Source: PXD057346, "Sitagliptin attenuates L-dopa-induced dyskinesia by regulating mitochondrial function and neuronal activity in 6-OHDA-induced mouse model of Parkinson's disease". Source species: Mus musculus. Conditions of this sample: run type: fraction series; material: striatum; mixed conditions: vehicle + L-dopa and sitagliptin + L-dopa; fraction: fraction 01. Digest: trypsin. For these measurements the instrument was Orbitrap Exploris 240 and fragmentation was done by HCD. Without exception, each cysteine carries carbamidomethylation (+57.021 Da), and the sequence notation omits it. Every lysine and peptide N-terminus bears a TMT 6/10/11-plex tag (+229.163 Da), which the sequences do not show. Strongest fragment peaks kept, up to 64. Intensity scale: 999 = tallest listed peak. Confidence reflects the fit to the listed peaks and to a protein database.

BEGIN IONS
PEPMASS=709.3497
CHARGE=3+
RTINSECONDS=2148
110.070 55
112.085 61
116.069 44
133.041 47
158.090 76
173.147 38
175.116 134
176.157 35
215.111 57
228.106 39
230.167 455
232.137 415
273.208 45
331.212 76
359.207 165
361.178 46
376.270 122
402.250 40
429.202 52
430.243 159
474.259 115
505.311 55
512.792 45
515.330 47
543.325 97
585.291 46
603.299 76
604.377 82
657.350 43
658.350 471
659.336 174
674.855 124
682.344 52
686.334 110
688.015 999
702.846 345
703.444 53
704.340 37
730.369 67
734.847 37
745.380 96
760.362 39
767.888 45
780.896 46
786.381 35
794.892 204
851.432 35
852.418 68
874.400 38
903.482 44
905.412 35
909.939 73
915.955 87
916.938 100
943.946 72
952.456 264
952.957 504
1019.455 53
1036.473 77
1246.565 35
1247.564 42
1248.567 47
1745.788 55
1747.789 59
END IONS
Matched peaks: 175.116 is y1 | 232.137 is y2 | 361.178 is y3 | 474.259 is y4 | 603.299 is y5 | 734.847 is y10++ | 359.207 is b1 | 430.243 is b2 | 543.325 is b3 | 658.350 is b4 | 745.380 is b5 | 905.412 is b6 | 1019.455 is b7 | 158.090 is y1-NH3 | 215.111 is y2-NH3 | 585.291 is y5-H2O | 686.334 is y6-CH4SO | 702.846 is y10-CH4SO++ | 331.212 is a1 | 402.250 is a2 | 515.330 is a3 | 688.015 is precursor-CH4SO+++ | 112.085 is imm(R-NH3) | 133.041 is imm(C(cam)) | 230.167 is intact tag
Top hit: EALN[+0.9840]SCNKM[+15.9949]EIEGR (high, 99%)
Intensity explained: 58%
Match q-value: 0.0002
Organism: Mus musculus
Measured neutral mass: 2125.027 Da
Order not shown by the fragments: K8-M9